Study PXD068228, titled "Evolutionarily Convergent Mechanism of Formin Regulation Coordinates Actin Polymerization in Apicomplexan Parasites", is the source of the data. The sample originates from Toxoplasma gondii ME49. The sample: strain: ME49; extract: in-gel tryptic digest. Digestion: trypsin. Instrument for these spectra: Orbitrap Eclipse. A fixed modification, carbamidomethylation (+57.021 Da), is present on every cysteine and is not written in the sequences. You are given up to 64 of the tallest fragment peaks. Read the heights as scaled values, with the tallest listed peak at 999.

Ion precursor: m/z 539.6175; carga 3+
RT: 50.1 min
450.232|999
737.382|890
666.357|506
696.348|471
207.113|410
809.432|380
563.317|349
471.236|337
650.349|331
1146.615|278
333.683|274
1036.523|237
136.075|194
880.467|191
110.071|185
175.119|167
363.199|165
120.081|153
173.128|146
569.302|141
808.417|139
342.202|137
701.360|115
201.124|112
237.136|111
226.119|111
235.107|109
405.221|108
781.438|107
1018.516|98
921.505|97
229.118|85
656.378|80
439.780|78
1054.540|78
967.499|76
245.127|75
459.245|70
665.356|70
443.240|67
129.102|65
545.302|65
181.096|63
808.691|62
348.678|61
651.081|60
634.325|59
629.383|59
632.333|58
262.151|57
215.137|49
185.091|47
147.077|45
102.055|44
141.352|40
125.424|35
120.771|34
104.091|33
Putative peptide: SFVHPQLASSLSTSR
Certainty: 99%
Monoisotopic mass: 1615.8318 Da; Precursor error: -0.7 ppm; Matched intensity: 74%; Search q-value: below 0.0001; Source protein: LETM1 family protein (TGME49_288400, S8EWP8); Protein's organism: Toxoplasma gondii; Precursor neutral mass: 1615.831 Da; Residues the ladder does not order: S1-F2, V3-H4, P5-Q6
Matched peaks:
y1 175.119
y2 262.151
y3 363.199
y4 450.232
y5 563.317
y6 650.349
y7 737.382
y8 808.417
y9 921.505
y11 1146.615
b2 235.107
b4 471.236
b6 696.348
b6^2 348.678
b7 809.432
b7^2 405.221
b8 880.467
b9 967.499
b10 1054.540
y2-17 245.127
y5-18 545.302
y6-18 632.333
b10-18 1036.523
a2 207.113
a4 443.240
a7 781.438
int(SL-28) 173.128
int(SL) 201.124
int(PQ) 226.119
int(VH) 237.136
imm. H 110.071
imm. F 120.081